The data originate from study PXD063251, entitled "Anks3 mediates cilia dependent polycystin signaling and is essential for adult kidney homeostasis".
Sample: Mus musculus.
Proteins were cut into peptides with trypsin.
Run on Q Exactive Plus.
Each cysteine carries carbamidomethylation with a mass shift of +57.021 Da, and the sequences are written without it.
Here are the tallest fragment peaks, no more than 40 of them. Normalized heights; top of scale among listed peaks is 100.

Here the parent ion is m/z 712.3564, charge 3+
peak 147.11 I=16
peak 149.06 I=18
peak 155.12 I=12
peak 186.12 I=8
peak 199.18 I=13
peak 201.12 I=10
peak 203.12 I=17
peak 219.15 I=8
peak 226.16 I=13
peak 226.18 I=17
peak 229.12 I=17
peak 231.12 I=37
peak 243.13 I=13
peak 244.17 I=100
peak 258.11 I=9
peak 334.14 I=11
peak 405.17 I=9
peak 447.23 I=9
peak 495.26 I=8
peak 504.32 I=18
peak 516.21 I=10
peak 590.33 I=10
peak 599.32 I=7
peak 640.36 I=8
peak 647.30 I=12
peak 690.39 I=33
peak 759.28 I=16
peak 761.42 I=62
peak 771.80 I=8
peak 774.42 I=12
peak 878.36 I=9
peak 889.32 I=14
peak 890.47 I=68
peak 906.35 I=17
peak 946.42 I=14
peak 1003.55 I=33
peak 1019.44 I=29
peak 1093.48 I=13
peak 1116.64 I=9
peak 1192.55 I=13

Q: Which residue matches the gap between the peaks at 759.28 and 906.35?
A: For a gap of 147.07, the match is phenylalanine (F), with residue mass 147.07.

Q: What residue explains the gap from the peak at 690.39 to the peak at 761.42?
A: Observed 71.03, residue mass 71.04, matched to alanine (A).

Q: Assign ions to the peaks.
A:
147.11: y1+
244.17: y2+
504.32: y4+
690.39: y6+
761.42: y7+
890.47: y8+
1003.55: y9+
1116.64: y10+
229.12: b2+
759.28: b7+
906.35: b8+
1019.44: b9+
226.16: y2-H2O+
889.32: b8-NH3+
201.12: a2+
878.36: a8+
243.13: int IE
258.11: int AAD
334.14: int GEF
447.23: int GEFL

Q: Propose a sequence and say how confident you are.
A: VEDNDGEFLLIEAADFLPK, 0.99